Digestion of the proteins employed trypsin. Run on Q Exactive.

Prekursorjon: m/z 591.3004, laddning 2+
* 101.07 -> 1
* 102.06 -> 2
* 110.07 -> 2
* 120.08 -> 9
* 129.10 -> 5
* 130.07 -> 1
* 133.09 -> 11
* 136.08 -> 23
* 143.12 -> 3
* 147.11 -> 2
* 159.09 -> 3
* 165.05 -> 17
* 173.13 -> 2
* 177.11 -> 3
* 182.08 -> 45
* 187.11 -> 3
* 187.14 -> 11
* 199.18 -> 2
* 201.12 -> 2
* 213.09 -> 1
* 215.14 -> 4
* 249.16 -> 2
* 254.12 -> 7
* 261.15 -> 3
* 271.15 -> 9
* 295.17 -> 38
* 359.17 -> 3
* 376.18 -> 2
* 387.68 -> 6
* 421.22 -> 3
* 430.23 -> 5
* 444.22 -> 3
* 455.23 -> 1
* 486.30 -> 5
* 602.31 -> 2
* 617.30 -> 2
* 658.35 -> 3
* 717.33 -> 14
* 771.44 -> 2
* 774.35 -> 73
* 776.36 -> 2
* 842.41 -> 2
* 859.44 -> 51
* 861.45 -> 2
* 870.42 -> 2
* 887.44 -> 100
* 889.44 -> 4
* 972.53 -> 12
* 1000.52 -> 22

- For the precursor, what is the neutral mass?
  The m/z less the proton mass (1.00728), all multiplied by 2, is 1180.586 Da.

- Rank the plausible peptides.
  NRPSFDGILY - 0.99

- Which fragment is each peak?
  887.44 (b8) | 774.35 (b7) | 859.44 (a8) | 182.08 (y1) | 295.17 (y2) | 136.08 (Imm-Y) | 1000.52 (b9) | 717.33 (b6) | 972.53 (a9) | 120.08 (Imm-F) | 271.15 (b2) | 254.12 (b2-NH3) | 387.68 (b7++) | 359.17 (b6++) | 444.22 (b8++) | 455.23 (b4)

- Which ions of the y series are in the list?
  y1 and y2.

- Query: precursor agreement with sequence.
  Error in ppm: -1.2 (calculated m/z 591.3011).

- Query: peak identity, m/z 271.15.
  What appears at m/z 271.15 is b2, namely the first 2 residues (NR), charge 1+.